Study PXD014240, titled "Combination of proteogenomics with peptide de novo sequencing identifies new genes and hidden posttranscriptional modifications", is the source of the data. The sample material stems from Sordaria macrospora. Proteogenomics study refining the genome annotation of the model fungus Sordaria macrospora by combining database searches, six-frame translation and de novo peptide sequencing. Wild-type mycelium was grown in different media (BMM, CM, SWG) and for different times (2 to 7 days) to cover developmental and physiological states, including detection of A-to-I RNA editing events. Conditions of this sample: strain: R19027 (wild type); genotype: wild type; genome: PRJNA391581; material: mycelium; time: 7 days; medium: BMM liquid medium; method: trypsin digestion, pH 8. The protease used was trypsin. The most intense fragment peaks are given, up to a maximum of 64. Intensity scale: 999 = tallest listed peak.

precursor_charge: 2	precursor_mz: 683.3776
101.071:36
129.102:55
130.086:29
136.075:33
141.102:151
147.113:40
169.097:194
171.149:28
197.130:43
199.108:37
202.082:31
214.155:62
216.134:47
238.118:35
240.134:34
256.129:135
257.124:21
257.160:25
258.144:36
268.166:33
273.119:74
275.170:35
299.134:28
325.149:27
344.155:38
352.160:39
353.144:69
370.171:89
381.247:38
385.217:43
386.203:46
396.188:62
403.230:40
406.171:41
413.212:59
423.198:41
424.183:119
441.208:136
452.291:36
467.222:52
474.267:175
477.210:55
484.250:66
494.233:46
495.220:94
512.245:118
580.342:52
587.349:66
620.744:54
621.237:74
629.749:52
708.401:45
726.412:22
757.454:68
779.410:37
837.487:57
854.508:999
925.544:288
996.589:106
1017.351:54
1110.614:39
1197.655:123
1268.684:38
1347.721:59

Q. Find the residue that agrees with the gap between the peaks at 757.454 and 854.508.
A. The residue mass of proline (P) is 97.053, which matches the gap of 97.054.

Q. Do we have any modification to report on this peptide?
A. None.

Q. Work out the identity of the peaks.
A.
ion	m/z
y8	854.508
y9	925.544
b2	169.097
y4	474.267
a2	141.102
b5	441.208
b3	256.129
y12	1197.655
b5-17	424.183
b6	512.245
y10	996.589
b6-17	495.220
b4	370.171
int(ASN)	273.119
b4-17	353.144
y7	757.454
a6	484.250
y5	587.349
a5	413.212
y8-17	837.487
y1-18	129.102
int(PGLIAQ)	580.342
y3-17	386.203
b6-18	494.233
y3-18	385.217
b5-18	423.198
y1	147.113
y3	403.230
y11	1110.614
b4-18	352.160
y13	1268.684
int(PGLI)	381.247
int(ASNA)	344.155
b9	779.410
Imm-Q	101.071
y2-17	258.144
y2	275.170
b3-18	238.118
int(AAP)	240.134
int(PGL)	268.166
int(SN)	202.082
y1-17	130.086
y2-18	257.160
int(QQ)	257.124

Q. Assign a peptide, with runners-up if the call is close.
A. PASNAAPGLIAQQK
Reliability: firm

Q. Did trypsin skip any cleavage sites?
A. No site was missed.